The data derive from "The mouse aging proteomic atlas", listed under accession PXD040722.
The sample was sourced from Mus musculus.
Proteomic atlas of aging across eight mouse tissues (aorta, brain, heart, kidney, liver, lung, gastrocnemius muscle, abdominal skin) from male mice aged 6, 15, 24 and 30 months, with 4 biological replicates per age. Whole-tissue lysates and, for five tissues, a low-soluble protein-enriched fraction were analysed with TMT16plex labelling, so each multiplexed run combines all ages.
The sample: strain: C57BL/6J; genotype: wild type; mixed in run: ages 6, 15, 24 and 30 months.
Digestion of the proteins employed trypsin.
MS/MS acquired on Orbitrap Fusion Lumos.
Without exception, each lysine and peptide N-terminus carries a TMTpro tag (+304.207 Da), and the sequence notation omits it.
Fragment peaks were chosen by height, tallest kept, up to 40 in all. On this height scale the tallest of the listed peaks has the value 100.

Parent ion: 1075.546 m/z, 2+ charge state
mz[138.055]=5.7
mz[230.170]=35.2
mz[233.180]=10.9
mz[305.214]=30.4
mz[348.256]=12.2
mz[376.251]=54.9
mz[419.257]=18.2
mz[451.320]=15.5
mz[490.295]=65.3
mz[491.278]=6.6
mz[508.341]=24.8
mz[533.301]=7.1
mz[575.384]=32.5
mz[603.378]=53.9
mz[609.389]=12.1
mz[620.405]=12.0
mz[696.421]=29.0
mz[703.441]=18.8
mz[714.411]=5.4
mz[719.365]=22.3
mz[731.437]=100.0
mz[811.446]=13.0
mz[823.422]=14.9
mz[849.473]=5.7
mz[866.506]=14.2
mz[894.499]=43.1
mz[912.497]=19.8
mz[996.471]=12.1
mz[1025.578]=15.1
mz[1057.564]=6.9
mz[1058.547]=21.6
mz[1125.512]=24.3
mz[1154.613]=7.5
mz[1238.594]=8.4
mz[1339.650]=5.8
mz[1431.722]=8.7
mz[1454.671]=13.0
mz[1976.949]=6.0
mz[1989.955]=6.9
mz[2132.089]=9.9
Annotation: 451.320 is y1 +K, 508.341 is y2 +G, 609.389 is y3 +T, 696.421 is y4 +S, 811.446 is y5 +D, 912.497 is y6 +T, 1025.578 is y7 +L, 1154.613 is y8 +E, 1431.722 is y10 +SW[+3.9949], 419.257 is b1 +N, 533.301 is b2 +N, 719.365 is b4 +GE, 996.471 is b6 +SW[+3.9949], 1125.512 is b7 +E, 1238.594 is b8 +L, 1339.650 is b9 +T, 1454.671 is b10 +D, 305.214 is cleaved tag
Assignment: NNGESW[+3.9949]ELTDSTGK, probability 90%
Calculated mass: 2149.0784 Da | Cleavages seen: 11 of 13 | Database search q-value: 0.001 | Protein: Periplakin (Ppl, Q9R269) | Residues: 426-439 | Taxon: Mus musculus | Stretches of unproven order: G3-E4, S5-W6